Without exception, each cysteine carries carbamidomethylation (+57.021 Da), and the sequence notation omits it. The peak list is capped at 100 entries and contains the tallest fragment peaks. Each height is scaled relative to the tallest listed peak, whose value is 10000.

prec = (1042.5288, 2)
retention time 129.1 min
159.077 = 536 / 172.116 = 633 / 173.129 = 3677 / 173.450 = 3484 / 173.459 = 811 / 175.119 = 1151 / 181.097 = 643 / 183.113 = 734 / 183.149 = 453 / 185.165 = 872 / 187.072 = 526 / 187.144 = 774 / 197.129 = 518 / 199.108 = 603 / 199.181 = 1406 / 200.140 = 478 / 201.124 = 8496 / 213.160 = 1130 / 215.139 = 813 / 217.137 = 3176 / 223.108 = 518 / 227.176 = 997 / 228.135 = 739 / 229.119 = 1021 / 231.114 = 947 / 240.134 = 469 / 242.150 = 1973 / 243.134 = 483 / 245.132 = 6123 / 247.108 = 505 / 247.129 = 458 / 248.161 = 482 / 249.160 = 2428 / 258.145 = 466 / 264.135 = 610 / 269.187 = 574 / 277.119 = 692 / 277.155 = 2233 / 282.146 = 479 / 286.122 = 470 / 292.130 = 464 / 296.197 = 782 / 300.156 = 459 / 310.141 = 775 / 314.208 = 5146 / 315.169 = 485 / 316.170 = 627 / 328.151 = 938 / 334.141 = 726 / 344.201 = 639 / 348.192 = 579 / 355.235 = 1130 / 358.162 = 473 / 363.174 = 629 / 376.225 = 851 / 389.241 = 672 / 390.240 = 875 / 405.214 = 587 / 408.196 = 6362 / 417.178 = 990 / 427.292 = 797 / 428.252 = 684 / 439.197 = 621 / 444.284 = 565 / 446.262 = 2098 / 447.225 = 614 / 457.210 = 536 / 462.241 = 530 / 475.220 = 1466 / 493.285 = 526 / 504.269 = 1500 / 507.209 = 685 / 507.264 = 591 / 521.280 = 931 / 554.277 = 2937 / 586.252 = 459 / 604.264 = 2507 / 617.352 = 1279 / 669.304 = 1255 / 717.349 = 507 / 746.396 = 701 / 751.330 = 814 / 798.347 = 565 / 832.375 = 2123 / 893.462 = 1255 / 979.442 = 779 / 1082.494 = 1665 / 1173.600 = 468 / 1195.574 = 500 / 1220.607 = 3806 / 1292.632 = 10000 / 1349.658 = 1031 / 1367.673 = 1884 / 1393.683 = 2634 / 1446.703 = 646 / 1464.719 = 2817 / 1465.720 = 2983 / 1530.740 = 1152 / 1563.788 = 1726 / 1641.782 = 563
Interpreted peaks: 1292.632 = y(11), 408.196 = b(3), 245.132 = b(2), 217.137 = a(2), 1465.720 = y(13) M+1, 554.277 = y(4), 1464.719 = y(13), 1393.683 = y(12), 1563.788 = y(14), 1082.494 = y(9), 669.304 = y(5), 175.119 = y(1), 521.280 = b(4), 390.240 = internal LYI, 376.225 = internal YIV, 1446.703 = y(13)-H2O, 798.347 = y(6), 493.285 = a(4), 1195.574 = y(10), 358.162 = internal LED
Possible sequences:
1) MLYIVATPIGNLEDMTFR - confident
Modified residues: none | Formula: C94H150N22O27S2 | Calculated monoisotopic mass: 2083.0482 Da | Mass error: -2.5 ppm | Matched intensity: 35% | Measured neutral mass: 2083.043 Da | Order taken from the database: M1-L2, G10-L12, M15-F17
Apparently also in the isolation window: TVLIQYFPTEFEIDLEK, 2+, precursor 1043.05. Ions: 201.124 = b(2), 314.208 = b(3), 389.241 = y(3), 427.292 = b(4), 504.269 = y(4), 617.352 = y(5), 746.396 = y(6), 893.462 = y(7), 1220.607 = y(10), 1367.673 = y(11), 1530.740 = y(12)

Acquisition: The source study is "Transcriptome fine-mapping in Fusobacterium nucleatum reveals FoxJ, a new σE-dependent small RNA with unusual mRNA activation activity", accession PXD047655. Sample origin: Fusobacterium nucleatum subsp. nucleatum ATCC 23726. Sample details: strain: ATCC 23726; material: cells; genome: NZ_CP028109.1. The digestion used trypsin. Instrument: Orbitrap Fusion, HCD.